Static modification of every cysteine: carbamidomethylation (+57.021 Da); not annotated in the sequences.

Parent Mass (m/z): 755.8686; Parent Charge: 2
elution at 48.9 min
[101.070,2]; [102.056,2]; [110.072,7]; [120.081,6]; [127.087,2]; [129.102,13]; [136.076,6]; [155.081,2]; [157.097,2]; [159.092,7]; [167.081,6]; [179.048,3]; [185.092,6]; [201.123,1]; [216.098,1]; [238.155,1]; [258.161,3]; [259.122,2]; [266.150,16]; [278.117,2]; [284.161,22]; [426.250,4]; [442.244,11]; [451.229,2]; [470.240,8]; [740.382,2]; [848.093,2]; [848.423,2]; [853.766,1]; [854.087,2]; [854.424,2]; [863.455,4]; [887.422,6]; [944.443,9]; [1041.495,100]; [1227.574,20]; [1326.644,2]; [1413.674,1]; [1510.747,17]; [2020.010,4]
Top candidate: PSVWPGPCRPVVC
Confidence in the match: very high, 99%
Mods: only the fixed ones
Precursor error: +0.4 ppm
Matched intensity: 72%
Bond coverage: 8 of 12
Protein match: Small proline-rich protein 2A1 (Sprr2a1, Q9CQK8)
Location: 47-59
Protein's organism: Mus musculus
Neutral mass: 1509.723 Da
Residues the ladder does not order: P7-V11
Annotation:
[101.070,2] unassigned; [102.056,2] unassigned; [110.072,7] unassigned; [120.081,6] unassigned; [127.087,2] internal PG-CO; [129.102,13] unassigned; [136.076,6] unassigned; [155.081,2] internal PG; [157.097,2] a2+; [159.092,7] imm(W); [167.081,6] b2-H2O+; [179.048,3] y1+; [185.092,6] b2+; [201.123,1] unassigned; [216.098,1] unassigned; [238.155,1] unassigned; [258.161,3] unassigned; [259.122,2] unassigned; [266.150,16] b3-H2O+; [278.117,2] y2+; [284.161,22] b3+; [426.250,4] unassigned; [442.244,11] a4+; [451.229,2] unassigned; [470.240,8] b4+; [740.382,2] unassigned; [848.093,2] unassigned; [848.423,2] unassigned; [853.766,1] unassigned; [854.087,2] unassigned; [854.424,2] unassigned; [863.455,4] unassigned; [887.422,6] y7+; [944.443,9] y8+; [1041.495,100] y9+; [1227.574,20] y10+; [1326.644,2] y11+; [1413.674,1] y12+; [1510.747,17] unassigned; [2020.010,4] unassigned

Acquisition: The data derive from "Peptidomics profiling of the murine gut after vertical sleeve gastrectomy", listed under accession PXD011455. The material is from Mus musculus. The sample: extract: 80% acetonitrile supernatant, HLB solid phase extraction, reduced and alkylated peptides. The peptides went into the measurement without being digested by a protease. For these measurements the instrument was Q Exactive.